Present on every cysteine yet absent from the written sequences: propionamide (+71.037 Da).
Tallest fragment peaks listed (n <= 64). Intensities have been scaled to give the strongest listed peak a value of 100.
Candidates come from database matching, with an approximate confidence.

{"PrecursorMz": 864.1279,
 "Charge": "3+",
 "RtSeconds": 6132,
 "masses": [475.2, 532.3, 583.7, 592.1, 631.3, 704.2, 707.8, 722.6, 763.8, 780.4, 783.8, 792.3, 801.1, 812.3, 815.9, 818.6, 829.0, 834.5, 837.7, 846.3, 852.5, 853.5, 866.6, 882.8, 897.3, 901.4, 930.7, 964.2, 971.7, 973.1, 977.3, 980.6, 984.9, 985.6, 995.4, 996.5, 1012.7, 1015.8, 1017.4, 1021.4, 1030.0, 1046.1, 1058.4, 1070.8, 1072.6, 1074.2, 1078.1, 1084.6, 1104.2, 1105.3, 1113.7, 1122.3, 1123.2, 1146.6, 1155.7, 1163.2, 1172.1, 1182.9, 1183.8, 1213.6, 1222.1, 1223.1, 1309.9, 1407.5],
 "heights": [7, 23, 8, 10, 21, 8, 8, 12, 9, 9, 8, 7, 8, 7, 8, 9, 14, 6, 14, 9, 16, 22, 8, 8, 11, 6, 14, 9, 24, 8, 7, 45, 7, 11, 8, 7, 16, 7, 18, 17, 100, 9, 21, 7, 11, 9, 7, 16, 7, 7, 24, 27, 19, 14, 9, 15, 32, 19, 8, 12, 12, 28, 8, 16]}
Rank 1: RLSEVLGTEVVFNDDGEVVGQVTK (90%)
Molecular formula: C112H184N30O40 | Monoisotopic mass: 2589.3286 Da | Precursor mass error: +12.8 ppm | Intensity explained: 45% | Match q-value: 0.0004 | Measured neutral mass: 2589.362 Da
Identified fragments:
ion	m/z
y4	475.2
y5	532.3
y11	1146.6
b9	985.6
b10	1084.6
b14(2+)	780.4
b16(2+)	866.6
b18(2+)	980.6
b19(2+)	1030.0
b20(2+)	1058.4
b22(2+)	1172.1
b15-H2O(2+)	829.0
b18-H2O(2+)	971.7
b21-H2O(2+)	1113.7
b22-H2O(2+)	1163.2
b23-H2O(2+)	1213.6
a11	1155.7
y12(2+) or y6	631.3

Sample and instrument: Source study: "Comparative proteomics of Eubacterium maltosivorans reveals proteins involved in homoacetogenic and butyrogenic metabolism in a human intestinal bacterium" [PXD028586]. Sample origin: Eubacterium maltosivorans. Sample conditions: material: cells; time: late exponential phase. Digestion of the proteins employed trypsin. The instrument was LTQ Orbitrap, and the fragmentation method was CID. Fragment masses are of low resolution, good to about 0.5 m/z.